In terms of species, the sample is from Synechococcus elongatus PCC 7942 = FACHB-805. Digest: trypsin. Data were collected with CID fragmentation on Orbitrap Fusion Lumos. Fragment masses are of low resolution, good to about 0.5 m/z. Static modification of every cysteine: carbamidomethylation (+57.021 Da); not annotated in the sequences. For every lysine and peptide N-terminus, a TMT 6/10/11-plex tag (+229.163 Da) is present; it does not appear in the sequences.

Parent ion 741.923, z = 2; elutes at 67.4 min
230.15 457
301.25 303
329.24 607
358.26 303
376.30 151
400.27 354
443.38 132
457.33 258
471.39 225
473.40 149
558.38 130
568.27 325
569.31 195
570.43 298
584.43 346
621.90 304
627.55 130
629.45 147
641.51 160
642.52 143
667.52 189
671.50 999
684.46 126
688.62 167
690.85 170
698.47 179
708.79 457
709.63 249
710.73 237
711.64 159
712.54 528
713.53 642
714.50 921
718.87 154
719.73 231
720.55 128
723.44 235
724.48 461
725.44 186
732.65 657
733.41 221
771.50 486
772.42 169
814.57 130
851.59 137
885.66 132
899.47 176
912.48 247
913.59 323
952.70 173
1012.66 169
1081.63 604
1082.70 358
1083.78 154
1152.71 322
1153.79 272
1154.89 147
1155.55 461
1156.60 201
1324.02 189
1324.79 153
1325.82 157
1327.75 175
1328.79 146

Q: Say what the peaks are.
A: precursor-H2O++ = 732.65; b5 = 712.54; y6 = 771.50; b4 = 584.43; b1 = 301.25; b2 = 358.26; b3 = 471.39; y7 = 899.47; y8 = 1012.66; y6 iso1 = 772.42; a3 = 443.38; a5 = 684.46

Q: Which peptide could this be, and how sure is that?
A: AGLIQPGWQQR
Match confidence: fairly confident

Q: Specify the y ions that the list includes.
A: y6, y7 and y8.